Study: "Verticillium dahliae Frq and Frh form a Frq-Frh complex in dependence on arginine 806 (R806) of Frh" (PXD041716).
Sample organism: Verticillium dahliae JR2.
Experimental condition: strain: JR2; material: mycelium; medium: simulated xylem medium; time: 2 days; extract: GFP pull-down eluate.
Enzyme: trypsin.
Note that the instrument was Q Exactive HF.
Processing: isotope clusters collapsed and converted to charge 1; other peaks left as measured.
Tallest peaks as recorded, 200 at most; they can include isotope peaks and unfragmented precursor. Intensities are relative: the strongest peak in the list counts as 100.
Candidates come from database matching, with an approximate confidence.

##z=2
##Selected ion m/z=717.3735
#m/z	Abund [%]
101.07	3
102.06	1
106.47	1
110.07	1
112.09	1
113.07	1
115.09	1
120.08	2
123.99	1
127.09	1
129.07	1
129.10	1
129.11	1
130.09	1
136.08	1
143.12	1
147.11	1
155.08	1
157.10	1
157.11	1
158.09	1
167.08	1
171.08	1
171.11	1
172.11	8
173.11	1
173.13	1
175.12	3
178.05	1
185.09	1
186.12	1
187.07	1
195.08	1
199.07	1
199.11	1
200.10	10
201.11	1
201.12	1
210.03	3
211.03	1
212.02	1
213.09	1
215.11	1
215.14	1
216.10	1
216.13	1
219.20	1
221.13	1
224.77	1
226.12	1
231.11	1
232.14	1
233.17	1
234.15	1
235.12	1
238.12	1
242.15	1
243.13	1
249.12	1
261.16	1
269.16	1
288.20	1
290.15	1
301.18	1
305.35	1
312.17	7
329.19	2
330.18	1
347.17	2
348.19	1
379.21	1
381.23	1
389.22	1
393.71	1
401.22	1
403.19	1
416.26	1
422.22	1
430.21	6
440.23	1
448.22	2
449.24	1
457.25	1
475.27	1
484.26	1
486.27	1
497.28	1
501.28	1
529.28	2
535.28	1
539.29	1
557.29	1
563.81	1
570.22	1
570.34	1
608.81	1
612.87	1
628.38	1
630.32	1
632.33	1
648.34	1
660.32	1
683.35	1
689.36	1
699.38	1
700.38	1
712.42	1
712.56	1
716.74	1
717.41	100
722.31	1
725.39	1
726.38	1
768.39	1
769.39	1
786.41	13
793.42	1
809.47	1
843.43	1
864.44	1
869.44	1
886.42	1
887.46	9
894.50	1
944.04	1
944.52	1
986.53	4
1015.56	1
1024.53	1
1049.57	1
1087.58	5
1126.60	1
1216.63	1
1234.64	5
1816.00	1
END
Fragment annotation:
175.12,y1 +R
288.20,y2 +I
416.26,y3 +Q
632.33,y5 +SE
689.36,y6 +G
786.41,y7 +P
393.71,y7 2+
887.46,y8 +T
986.53,y9 +V
1087.58,y10 +T
1234.64,y11 +F
129.07,b1 +[Carbamidomethyl]-A
200.10,b2 +A
347.17,b3 +F
448.22,b4 +T
648.34,b6 +VT
157.11,y1-H2O
158.09,y1-NH3
768.39,y7-H2O
769.39,y7-NH3
869.44,y8-H2O
535.28,y10-H2O 2+
1216.63,y11-H2O
430.21,b4-H2O
529.28,b5-H2O
630.32,b6-H2O
101.07,a1
172.11,a2
127.09,int PG-CO
155.08,int PG
171.11,int TP-CO
173.13,int TV-CO
199.11,int TP
201.12,int TV
221.13,int FT-CO
231.11,int FT-H2O
242.15,int QI
249.12,int FT
102.06,imm. E
112.09,imm. R-NH3
120.08,imm. F
129.11,imm. R
173.11,a2 iso1
201.11,b2 iso1
Peptide call: [Carbamidomethyl]-AAFTVTPGSEQIR
P(correct): 85%
Other possibilities: none in contention
PTMs: carbamidomethylation on the N-terminus | Error: +1.0 ppm | Share of listed intensity explained: 37% | Bonds covered: 11 of 12 | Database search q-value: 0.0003 | Observed mass: 1432.732 Da | Residues the ladder does not order: S9-E10